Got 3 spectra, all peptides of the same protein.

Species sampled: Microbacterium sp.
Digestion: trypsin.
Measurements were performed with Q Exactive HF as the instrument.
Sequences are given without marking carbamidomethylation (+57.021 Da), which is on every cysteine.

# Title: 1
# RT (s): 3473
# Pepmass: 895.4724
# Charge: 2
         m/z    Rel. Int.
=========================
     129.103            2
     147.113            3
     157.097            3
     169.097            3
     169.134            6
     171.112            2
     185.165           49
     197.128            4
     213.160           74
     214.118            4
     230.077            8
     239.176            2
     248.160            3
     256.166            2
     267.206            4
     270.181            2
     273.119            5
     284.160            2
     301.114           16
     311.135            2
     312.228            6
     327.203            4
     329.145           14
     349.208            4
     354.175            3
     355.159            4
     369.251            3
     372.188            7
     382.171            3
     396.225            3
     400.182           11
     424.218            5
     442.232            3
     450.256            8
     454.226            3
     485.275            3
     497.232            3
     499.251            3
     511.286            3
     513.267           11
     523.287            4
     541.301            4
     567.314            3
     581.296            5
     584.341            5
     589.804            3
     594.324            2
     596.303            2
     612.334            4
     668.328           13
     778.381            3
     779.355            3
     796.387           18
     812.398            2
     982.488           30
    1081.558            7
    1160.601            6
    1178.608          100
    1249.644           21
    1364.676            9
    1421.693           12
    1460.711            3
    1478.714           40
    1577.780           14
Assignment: VLVGGDAPVSVQSMTTTK
Probability correct: 99%
Interpreted peaks: 147.113: y1 +K, 248.160: y2 +T, 349.208: y3 +T, 450.256: y4 +T, 581.296: y5 +M, 668.328: y6 +S, 796.387: y7 +Q, 982.488: y9 +SV, 1081.558: y10 +V, 1178.608: y11 +P, 589.804: y11^2, 1249.644: y12 +A, 1364.676: y13 +D, 1421.693: y14 +G, 1478.714: y15 +G, 1577.780: y16 +V, 213.160: b2 +VL, 312.228: b3 +V, 369.251: b4 +G, 541.301: b6 +GD, 612.334: b7 +A, 129.103: y1-H2O, 778.381: y7-H2O, 779.355: y7-NH3, 1160.601: y11-H2O, 1460.711: y15-H2O, 523.287: b6-H2O, 594.324: b7-H2O, 185.165: a2, 584.341: a7, 157.097: int. VG, 169.097: int. AP, 169.134: int. PV-CO, 197.128: int. PV, 214.118: int. VGG, 230.077: int. GGD, 270.181: int. LVG, 284.160: int. PVS, 301.114: int. GGDA, 327.203: int. LVGG, 329.145: int. VGGD, 511.286: int. PVSVQ

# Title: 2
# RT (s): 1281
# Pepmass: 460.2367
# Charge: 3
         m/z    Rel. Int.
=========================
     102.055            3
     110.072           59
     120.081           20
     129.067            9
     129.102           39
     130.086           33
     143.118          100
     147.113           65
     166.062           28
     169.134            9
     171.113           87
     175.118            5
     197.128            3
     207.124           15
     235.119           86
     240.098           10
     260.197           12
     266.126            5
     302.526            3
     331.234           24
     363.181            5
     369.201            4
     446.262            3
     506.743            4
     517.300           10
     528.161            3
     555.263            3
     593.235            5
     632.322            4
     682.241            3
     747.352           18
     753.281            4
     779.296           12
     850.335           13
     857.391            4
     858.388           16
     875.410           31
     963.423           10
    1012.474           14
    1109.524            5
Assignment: VAVPHQDDADALK
Probability correct: 99%
Interpreted peaks: 147.113: y1 +K, 260.197: y2 +L, 331.234: y3 +A, 446.262: y4 +D, 517.300: y5 +A, 632.322: y6 +D, 747.352: y7 +D, 875.410: y8 +Q, 1012.474: y9 +H, 506.743: y9^2, 1109.524: y10 +P, 555.263: y10^2, 171.113: b2 +VA, 129.102: y1-H2O, 130.086: y1-NH3, 858.388: y8-NH3, 143.118: a2, 169.134: int. VP-CO, 197.128: int. VP, 207.124: int. PH-CO, 235.119: int. PH, 266.126: int. HQ, 363.181: int. PHQ, 593.235: int. PHQDD, 110.072: H immonium

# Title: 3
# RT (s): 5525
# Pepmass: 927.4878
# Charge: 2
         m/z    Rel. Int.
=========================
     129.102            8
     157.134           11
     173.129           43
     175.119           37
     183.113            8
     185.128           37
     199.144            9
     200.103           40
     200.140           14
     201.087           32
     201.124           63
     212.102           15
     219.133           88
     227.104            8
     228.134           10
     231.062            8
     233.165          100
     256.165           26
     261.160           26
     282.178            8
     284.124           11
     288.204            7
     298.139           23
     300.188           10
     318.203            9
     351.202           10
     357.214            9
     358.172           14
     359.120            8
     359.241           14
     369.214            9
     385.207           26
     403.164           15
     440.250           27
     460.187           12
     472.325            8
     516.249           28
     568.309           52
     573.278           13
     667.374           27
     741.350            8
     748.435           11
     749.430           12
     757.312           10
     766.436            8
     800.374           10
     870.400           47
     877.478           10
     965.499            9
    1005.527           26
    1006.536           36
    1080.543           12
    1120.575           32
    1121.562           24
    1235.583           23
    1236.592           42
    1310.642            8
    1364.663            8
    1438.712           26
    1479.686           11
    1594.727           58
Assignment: IAAEMGPEAPLGTAQVVTV
Probability correct: 99%
Interpreted peaks: 219.133: y2 +TV, 318.203: y3 +V, 185.128: b2 +IA, 256.165: b3 +A, 385.207: b4 +E, 516.249: b5 +M, 573.278: b6 +G, 870.400: b9 +PEA, 1080.543: b11 +PL, 201.124: y2-H2O, 300.188: y3-H2O, 157.134: a2, 357.214: a4, 284.124: int. GPE, 298.139: int. PEA, 358.172: int. GTAQ, 369.214: int. PLGT, 403.164: int. AAEM, 440.250: int. PLGTA, 568.309: int. PLGTAQ

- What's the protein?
  Flavodoxin-dependent (E)-4-hydroxy-3-methylbut-2-enyl-diphosphate synthase (ispG, A0ACD4B218, Microbacterium maritypicum).

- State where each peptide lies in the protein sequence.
  VLVGGDAPVSVQSMTTTK (29-46), VAVPHQDDADALK (70-82), IAAEMGPEAPLGTAQVVTV (365-383).

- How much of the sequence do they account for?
  13% of the protein: 50 of 383 residues.